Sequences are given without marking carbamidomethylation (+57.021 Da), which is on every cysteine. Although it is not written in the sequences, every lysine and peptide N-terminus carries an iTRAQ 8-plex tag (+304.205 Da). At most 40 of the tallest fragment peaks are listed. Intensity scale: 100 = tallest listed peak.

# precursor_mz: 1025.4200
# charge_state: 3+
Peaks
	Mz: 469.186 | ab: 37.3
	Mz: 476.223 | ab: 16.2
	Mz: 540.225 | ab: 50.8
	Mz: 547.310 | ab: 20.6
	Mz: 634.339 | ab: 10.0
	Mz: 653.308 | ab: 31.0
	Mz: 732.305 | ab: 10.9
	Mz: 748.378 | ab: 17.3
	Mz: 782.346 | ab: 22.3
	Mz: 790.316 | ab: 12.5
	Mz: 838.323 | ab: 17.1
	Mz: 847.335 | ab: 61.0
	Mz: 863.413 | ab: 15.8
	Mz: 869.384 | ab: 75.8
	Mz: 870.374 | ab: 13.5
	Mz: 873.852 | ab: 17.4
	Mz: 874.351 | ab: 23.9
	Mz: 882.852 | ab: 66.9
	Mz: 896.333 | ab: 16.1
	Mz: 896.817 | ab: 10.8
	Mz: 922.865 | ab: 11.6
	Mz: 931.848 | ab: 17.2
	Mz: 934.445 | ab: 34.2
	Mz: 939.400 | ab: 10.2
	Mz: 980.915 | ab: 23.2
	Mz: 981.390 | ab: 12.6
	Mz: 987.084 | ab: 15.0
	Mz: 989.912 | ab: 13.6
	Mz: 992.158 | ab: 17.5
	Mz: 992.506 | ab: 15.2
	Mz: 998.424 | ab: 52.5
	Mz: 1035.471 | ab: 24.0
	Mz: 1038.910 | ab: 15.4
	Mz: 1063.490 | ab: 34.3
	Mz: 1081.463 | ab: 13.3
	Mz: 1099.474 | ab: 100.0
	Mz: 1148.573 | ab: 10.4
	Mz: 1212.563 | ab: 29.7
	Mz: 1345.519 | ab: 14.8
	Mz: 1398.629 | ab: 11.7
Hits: {"NQSNDAES[Phospho]DSEDDALTESELAM[Oxidation]M[Oxidation]R": "75%", "NQSNDAESDS[Phospho]EDDALTESELAM[Oxidation]M[Oxidation]R": "25%"}
Protein's organism: Phaeodactylum tricornutum
Precursor neutral mass: 3073.238 Da
Annotation under the best match: y3 = 469.186, y4-CH4SO = 476.223, y4 = 540.225, b2 = 547.310, b3 = 634.339, y5 = 653.308, b4 = 748.378, y6 = 782.346, b5 = 863.413, y7 = 869.384, y16++ = 922.865, b6 = 934.445, y8-NH3 = 981.390, y8 = 998.424, y9-CH4SO = 1035.471, b7 = 1063.490, y9-H2O = 1081.463, y9 = 1099.474, y10 = 1212.563, b9 = 1345.519, y12 = 1398.629

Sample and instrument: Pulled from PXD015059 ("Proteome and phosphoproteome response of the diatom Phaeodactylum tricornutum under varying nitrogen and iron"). The sample material stems from Phaeodactylum tricornutum. Experimental condition: material: cells. For digestion, trypsin was used. Tandem mass spectra were obtained on LTQ Orbitrap Velos.